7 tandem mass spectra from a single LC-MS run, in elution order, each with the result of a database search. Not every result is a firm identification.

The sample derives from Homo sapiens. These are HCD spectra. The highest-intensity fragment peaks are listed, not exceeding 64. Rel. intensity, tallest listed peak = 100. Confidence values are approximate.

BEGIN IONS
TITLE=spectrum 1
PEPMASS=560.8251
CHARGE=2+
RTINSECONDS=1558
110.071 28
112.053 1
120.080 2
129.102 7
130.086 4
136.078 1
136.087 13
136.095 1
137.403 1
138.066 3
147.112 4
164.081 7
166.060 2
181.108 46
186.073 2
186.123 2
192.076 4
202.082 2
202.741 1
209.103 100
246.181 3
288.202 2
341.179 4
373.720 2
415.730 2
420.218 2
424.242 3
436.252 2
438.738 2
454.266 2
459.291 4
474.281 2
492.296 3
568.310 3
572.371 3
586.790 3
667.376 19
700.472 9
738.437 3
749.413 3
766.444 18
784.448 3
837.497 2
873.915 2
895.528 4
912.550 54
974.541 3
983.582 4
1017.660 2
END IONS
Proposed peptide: HAPDKLNVVK (confidence 0.99)
Annotated peaks: 110.07 is H immonium | 129.10 is y1-H2O | 130.09 is y1-NH3 | 147.11 is y1 | 181.11 is a2 | 209.10 is b2 | 246.18 is y2 | 341.18 is PDK internal | 454.27 is PDKL internal | 459.29 is y4 | 492.30 is y9(2+) | 568.31 is PDKLN internal | 572.37 is y5 | 667.38 is PDKLNV internal | 700.47 is y6 | 895.53 is y8-NH3 | 912.55 is y8 | 974.54 is b9 | 983.58 is y9

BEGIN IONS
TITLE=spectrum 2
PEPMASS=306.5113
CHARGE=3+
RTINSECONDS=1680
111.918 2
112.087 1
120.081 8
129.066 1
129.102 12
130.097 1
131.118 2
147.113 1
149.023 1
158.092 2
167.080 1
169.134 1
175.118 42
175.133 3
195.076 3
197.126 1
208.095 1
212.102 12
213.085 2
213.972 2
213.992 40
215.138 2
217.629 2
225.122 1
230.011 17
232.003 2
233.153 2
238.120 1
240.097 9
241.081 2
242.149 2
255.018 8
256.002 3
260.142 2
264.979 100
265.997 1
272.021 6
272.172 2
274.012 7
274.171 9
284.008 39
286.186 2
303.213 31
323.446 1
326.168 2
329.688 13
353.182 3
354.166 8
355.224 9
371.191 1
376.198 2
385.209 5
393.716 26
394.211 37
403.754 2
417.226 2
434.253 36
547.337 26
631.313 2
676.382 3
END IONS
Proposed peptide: EQILMKR (confidence 0.65); or LQEIMKR (confidence 0.10)
Annotated peaks, assuming the first: 112.09 is R-NH3 immonium | 158.09 is y1-NH3 | 175.12 is y1 | 217.63 is y3(2+) | 240.10 is b2-H2O | 241.08 is b2-NH3 | 274.17 is y4(2+) | 286.19 is y2-NH3 | 303.21 is y2 | 353.18 is b3-H2O | 354.17 is b3-NH3 | 371.19 is b3 | 417.23 is y3-NH3 | 434.25 is y3 | 547.34 is y4

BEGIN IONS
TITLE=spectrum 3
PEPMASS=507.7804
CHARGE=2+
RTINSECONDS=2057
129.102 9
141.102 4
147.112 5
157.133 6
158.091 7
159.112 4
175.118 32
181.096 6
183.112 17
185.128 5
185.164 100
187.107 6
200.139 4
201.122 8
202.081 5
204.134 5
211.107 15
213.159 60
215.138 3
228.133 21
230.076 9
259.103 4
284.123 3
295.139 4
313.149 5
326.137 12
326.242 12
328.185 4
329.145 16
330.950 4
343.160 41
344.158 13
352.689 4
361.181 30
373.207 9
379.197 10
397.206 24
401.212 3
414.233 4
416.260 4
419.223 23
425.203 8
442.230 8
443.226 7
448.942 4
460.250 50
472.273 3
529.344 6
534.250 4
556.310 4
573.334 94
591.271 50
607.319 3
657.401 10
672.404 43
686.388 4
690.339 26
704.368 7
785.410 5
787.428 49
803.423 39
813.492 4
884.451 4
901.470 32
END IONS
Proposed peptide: INDVLVGER (confidence 0.99)
Annotated peaks: 158.09 is y1-NH3 | 175.12 is y1 | 185.16 is VL-CO internal | 200.14 is a2 | 202.08 is ND-CO internal | 211.11 is b2-NH3 | 213.16 is VL internal | 228.13 is b2 | 230.08 is ND internal | 326.14 is b3-NH3 | 328.19 is DVL internal | 329.15 is NDV internal | 343.16 is b3 | 344.16 is y3-NH3 | 361.18 is y3 | 414.23 is a4 | 425.20 is b4-NH3 | 442.23 is b4 | 443.23 is y4-NH3 | 460.25 is y4 | 556.31 is y5-NH3 | 573.33 is y5 | 672.40 is y6 | 787.43 is y7 | 884.45 is y8-NH3 | 901.47 is y8

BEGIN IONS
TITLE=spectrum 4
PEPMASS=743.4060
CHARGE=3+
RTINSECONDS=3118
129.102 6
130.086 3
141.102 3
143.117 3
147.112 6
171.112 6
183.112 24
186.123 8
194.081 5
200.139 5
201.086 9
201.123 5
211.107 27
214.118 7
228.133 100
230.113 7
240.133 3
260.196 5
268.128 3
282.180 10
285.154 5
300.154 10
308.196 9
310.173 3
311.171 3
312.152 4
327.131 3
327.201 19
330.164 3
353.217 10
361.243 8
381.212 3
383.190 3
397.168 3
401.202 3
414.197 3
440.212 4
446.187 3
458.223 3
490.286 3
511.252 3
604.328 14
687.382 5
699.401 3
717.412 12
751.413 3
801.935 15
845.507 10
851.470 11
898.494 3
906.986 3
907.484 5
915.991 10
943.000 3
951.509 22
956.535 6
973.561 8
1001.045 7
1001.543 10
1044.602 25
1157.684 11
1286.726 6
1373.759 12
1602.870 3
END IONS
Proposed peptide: LNVAEVTQSEIAQKQKLQ[+0.9840]TV (confidence 0.65); or LNVAEVTQSEIAQKQ[+0.9840]KLQTV (confidence 0.30)
Annotated peaks, assuming the first: 143.12 is VA-CO internal | 171.11 is VA internal | 186.12 is NV-CO internal | 200.14 is a2 | 201.09 is AE internal | 201.12 is y2-H2O | 211.11 is b2-NH3 | 214.12 is NV internal | 228.13 is b2 | 230.11 is TQ internal | 285.15 is NVA internal | 300.15 is VAE internal | 310.17 is b3-NH3 | 327.20 is b3 | 330.16 is y3-H2O | 381.21 is b4-NH3 | 401.20 is AEVT internal | 414.20 is NVAE internal | 446.19 is TQSE internal | 458.22 is EVTQ internal | 687.38 is y12(2+) | 699.40 is y6-H2O | 717.41 is y6 | 751.41 is y13(2+) | 801.94 is y14(2+) | 845.51 is y7 | 851.47 is y15(2+) | 906.99 is y16-H2O(2+) | 907.48 is y16-NH3(2+) | 915.99 is y16(2+) | 943.00 is y17-NH3(2+) | 951.51 is y17(2+) | 956.54 is y8-NH3 | 973.56 is y8 | 1001.05 is y18(2+) | 1001.54 is y18(2+) M+1 | 1044.60 is y9 | 1157.68 is y10 | 1286.73 is y11 | 1373.76 is y12 | 1602.87 is y14

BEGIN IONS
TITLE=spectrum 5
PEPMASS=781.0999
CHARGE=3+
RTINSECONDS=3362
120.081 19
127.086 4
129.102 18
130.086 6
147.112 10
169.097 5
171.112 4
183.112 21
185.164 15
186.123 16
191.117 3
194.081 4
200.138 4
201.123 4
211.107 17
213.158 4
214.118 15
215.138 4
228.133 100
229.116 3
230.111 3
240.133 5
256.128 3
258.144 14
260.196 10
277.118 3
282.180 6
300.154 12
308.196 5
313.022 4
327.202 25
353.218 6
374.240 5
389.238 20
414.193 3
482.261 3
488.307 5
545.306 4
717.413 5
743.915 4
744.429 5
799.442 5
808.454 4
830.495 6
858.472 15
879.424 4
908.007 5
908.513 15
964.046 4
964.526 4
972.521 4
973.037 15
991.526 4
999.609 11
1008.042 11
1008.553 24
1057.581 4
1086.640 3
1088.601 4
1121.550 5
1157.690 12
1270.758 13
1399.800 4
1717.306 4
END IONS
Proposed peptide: LNVAEVTQSEIAQKQKLQ[+0.9840]TVL (confidence 0.50); or LNVAEVTQSEIAQKQ[+0.9840]KLQTVL (confidence 0.45)
Annotated peaks, assuming the first: 200.14 is a2 | 211.11 is b2-NH3 | 213.16 is y2-H2O | 228.13 is b2 | 300.15 is VAE internal | 327.20 is b3 | 414.19 is NVAE internal | 743.92 is y13(2+) | 799.44 is y14-NH3(2+) | 830.50 is y7 | 858.47 is y15(2+) | 908.01 is y16(2+) | 972.52 is y17(2+) | 1008.04 is y18(2+) | 1057.58 is y19(2+) | 1086.64 is y9 | 1157.69 is y10 | 1270.76 is y11 | 1399.80 is y12

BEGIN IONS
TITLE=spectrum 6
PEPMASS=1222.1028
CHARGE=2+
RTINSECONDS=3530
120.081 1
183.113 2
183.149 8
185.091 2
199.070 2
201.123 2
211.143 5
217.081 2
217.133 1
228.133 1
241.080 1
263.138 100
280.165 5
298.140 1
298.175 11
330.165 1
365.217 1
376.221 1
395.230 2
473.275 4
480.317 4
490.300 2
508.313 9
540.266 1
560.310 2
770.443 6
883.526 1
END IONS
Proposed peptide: EVSELQEEGM[+15.9949]NAINLPLSPIPF (confidence 0.90)
Annotated peaks: 120.08 is F immonium | 183.15 is LP-CO internal | 185.09 is SP internal | 199.07 is SE-H2O internal | 201.12 is a2 | 211.14 is LP internal | 217.08 is SE internal | 228.13 is IN internal | 263.14 is y2 | 280.17 is PLS-H2O internal | 298.14 is b3-H2O | 298.18 is PLS internal | 330.17 is SEL internal | 376.22 is y3 | 395.23 is PLSP internal | 473.28 is y4 | 508.31 is PLSPI internal | 540.27 is b5-H2O | 560.31 is y5 | 770.44 is y7 | 883.53 is y8

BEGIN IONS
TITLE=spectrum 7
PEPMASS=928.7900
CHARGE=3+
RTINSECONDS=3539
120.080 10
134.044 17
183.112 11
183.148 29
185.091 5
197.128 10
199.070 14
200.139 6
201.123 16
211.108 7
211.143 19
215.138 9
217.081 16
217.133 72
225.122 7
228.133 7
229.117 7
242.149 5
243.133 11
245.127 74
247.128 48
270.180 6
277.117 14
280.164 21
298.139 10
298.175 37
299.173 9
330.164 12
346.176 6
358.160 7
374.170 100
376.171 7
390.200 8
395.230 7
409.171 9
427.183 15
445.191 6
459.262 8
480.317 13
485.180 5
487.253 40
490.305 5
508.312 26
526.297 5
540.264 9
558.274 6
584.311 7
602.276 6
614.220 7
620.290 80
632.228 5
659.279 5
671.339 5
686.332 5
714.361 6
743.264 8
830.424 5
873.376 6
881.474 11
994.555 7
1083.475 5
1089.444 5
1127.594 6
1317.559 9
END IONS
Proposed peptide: EVSELQEEGMNAINLPLSPIPFELD (confidence 0.90)
Annotated peaks: 120.08 is F immonium | 134.04 is y1 | 201.12 is a2 | 211.11 is b2-H2O | 229.12 is b2 | 247.13 is y2 | 280.16 is PLS-H2O internal | 298.14 is b3-H2O | 298.18 is PLS internal | 330.16 is SEL internal | 358.16 is y3-H2O | 374.17 is PFE internal | 376.17 is y3 | 390.20 is FEL internal | 395.23 is PLSP internal | 427.18 is b4-H2O | 445.19 is b4 | 487.25 is IPFE internal | 508.31 is PLSPI internal | 540.26 is b5-H2O | 558.27 is b5 | 602.28 is y5-H2O | 620.29 is y5 | 686.33 is b6 | 830.42 is y7 | 1127.59 is y10 | 1317.56 is b12